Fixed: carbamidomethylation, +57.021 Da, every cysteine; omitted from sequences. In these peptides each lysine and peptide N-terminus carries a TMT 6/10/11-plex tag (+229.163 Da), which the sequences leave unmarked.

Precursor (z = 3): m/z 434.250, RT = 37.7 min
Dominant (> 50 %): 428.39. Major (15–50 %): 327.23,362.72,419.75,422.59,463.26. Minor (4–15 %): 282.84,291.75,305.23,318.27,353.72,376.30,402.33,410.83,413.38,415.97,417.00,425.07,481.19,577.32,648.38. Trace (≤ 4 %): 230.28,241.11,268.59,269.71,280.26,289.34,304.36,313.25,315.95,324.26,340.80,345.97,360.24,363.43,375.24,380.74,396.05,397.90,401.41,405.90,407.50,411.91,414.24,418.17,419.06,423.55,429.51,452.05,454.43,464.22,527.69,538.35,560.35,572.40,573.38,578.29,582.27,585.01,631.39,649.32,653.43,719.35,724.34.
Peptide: NHTAANSK [high, 98%]
PTMs: only the fixed ones
Formula: C49[13C]8H95N15[15N]2O17
Share of listed intensity explained: 56%
Backbone bonds with an ion: 6 of 7
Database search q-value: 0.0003
Protein: Glycogen debranching enzyme (Agl, A6HVA9)
Observed mass: 1299.728 Da
Cleavage: one end was not made by the enzyme
Identified fragments:
y1	376.30
y3	577.32
y4	648.38
y5	719.35
b2	481.19
b3^2+	291.75
b4^2+	327.23
b5^2+	362.72
b6^2+	419.75
b4-H2O^2+	318.27
precursor-H2O^3+	428.39
y3 M+1	578.29
y4 M+1	649.32

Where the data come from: The biological material was derived from Rattus norvegicus. Experimental condition: strain: Han Wistar (RjHan:WI); time: 12 weeks on diet; diet: CDAA and CSAA animals mixed in one TMT plex. Protease for the digest: trypsin. Fragmentation by CID; spectra measured on Orbitrap Fusion Lumos. Low-resolution MS/MS; allow 0.5 m/z on fragment masses.